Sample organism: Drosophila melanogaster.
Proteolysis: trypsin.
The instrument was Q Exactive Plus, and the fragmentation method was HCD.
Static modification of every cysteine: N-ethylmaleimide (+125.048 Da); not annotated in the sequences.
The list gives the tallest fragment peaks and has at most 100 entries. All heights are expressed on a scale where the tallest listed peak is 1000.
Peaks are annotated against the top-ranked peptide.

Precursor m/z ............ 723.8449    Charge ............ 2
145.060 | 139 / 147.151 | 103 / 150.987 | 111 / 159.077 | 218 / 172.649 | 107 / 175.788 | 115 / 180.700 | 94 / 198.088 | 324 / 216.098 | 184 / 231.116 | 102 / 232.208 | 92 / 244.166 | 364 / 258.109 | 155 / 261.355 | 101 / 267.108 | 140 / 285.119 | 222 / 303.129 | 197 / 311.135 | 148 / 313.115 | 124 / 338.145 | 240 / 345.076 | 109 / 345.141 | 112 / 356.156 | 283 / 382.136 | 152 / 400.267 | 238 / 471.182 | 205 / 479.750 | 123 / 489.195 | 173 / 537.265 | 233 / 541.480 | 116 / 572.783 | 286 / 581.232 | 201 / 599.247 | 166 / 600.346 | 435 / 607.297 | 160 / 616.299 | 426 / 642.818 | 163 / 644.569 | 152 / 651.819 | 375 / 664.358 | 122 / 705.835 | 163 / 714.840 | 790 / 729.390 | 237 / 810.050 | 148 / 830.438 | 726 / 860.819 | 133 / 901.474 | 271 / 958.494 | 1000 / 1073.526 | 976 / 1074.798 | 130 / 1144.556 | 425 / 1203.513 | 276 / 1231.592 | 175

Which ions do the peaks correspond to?
244.166 = y2; 400.267 = y3; 600.346 = y5; 729.390 = y6; 830.438 = y7; 901.474 = y8; 958.494 = y9; 479.750 = y9++; 1073.526 = y10; 537.265 = y10++; 1144.556 = y11; 572.783 = y11++; 1231.592 = y12; 616.299 = y12++; 651.819 = y13++; 145.060 = b2; 216.098 = b3; 303.129 = b4; 489.195 = b6; 1203.513 = b13; 607.297 = y12-H2O++; 642.818 = y13-H2O++; 198.088 = b3-H2O; 285.119 = b4-H2O; 356.156 = b5-H2O; 471.182 = b6-H2O; 599.247 = b8-H2O; 714.840 = precursor-H2O++; 159.077 = SA internal; 345.141 = ASAD internal

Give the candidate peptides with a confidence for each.
GSASADGATEAERPK (confident)

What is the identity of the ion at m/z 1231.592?
The identity of the m/z 1231.592 peak is y12: the last 12 residues (SADGATEAERPK), charge 1+.

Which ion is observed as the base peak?
mz=958.494; ion=y9; description=the last 9 residues (GATEAERPK), charge 1+

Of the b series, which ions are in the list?
b2, b3, b4, b6 and b13.